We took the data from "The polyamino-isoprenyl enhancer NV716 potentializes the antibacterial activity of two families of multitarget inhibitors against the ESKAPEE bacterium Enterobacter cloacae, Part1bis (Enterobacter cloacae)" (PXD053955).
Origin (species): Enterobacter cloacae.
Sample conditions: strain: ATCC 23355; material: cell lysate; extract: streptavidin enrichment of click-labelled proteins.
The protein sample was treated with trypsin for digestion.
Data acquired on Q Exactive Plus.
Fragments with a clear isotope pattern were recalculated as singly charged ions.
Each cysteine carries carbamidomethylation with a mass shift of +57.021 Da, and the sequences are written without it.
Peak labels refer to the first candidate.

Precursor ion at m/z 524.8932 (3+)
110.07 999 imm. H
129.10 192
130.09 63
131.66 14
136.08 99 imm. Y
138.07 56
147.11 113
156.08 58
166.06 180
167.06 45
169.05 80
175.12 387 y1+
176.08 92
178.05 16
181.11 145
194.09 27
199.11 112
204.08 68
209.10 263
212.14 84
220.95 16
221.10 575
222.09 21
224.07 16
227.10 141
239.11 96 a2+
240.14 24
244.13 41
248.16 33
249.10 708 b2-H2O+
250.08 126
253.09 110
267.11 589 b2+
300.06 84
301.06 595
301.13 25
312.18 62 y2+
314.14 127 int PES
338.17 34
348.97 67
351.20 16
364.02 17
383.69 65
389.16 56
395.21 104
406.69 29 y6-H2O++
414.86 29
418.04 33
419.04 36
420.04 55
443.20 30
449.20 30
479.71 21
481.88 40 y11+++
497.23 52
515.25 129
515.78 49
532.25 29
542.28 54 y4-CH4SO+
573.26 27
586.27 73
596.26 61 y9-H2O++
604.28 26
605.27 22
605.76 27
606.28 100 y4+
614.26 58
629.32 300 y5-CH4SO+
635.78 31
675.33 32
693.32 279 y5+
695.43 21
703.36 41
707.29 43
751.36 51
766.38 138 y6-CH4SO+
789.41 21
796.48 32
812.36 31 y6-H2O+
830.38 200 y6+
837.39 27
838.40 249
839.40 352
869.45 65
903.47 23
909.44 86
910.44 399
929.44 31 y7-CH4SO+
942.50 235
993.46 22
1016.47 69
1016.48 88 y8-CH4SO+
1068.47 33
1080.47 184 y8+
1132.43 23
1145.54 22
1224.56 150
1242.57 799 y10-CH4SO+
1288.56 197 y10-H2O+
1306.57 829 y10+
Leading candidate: EHPESYHSFM(+15.99)HR
Confidence: 0.99
Formula: C68H93N21O21S
Mass error: +0.1 ppm
Bonds covered: 8 of 11
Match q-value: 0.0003
Protein's organism: Enterobacter cloacae
Order not shown by the fragments: P3-E4, S5-Y6, F9-M10